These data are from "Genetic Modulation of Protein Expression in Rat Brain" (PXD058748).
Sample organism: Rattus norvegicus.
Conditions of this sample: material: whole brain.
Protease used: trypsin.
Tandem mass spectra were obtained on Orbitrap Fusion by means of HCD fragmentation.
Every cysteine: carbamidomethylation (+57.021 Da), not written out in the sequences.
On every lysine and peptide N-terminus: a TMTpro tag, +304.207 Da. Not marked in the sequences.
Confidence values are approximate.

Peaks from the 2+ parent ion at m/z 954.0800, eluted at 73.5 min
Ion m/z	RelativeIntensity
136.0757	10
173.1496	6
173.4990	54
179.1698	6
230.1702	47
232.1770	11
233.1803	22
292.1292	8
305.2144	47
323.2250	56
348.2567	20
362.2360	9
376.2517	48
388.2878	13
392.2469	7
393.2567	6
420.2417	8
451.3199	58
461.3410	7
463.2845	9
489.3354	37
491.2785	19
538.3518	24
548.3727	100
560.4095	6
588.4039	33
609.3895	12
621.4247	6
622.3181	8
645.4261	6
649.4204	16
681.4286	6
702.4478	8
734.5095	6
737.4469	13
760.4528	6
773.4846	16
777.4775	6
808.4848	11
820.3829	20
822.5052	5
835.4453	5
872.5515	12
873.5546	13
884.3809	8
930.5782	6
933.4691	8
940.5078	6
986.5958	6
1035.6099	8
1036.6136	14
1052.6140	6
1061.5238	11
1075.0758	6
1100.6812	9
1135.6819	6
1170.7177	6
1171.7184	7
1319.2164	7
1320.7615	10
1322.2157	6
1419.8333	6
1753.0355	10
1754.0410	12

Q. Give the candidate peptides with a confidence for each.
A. ALVGGAVGGLAGAASK
Reliability: firm, 99%

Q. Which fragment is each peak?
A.
m/z 451.3199: y1+
m/z 376.2517: b1+
m/z 305.2144: whole tag
m/z 489.3354: b2+
m/z 588.4039: b3+
m/z 538.3518: y2+
m/z 348.2567: a1+
m/z 773.4846: b6+
m/z 873.5546: b7+ M+1
m/z 737.4469: y5+
m/z 609.3895: y3+
m/z 872.5515: b7+
m/z 808.4848: y6+
m/z 1035.6099: y9+
m/z 702.4478: b5+
m/z 461.3410: a2+
m/z 1171.7184: b11+ M+1
m/z 645.4261: b4+
m/z 1170.7177: b11+
m/z 560.4095: a3+
m/z 986.5958: b9+